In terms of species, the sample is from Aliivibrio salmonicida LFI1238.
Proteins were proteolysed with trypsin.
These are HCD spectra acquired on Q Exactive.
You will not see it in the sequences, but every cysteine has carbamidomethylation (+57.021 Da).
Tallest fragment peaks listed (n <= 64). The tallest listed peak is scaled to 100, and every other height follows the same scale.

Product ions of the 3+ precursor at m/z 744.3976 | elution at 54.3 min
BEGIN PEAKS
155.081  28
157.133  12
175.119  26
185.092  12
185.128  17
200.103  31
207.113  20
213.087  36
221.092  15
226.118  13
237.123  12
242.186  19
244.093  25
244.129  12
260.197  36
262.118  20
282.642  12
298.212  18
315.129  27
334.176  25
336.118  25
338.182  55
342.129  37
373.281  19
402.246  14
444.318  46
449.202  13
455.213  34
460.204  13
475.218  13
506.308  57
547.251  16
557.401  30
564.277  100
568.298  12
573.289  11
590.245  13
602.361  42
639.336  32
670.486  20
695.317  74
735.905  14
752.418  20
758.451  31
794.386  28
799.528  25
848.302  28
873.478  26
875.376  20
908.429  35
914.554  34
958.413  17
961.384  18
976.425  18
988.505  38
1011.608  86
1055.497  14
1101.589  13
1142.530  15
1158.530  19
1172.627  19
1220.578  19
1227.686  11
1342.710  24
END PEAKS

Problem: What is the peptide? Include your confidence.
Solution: AGADGYLLKDSEPDELIALLK [99%]

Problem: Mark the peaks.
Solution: b3 = 200.103, y2-H2O = 242.186, int(GAD) = 244.093, y2 = 260.197, int(LIA) = 298.212, b4 = 315.129, int(GYL) = 334.176, int(DGY) = 336.118, int(EPD) = 342.129, y3 = 373.281, y4 = 444.318, int(DGYL) = 449.202, int(PDEL) = 455.213, int(KDSE) = 460.204, y9^2 = 506.308, y5 = 557.401, int(PDELI) = 568.298, int(PDELIA) = 639.336, y6 = 670.486, y13^2 = 735.905, y7 = 799.528, y8 = 914.554, y9 = 1011.608, b12 = 1220.578, y11 = 1227.686, y12 = 1342.710

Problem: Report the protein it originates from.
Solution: Nitrate/nitrite response regulator protein NarP (narP, B6EJS3), residues 96 to 116.

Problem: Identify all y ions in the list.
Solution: y2, y3, y4, y5, y6, y7, y8, y9, y11, y12 and y13.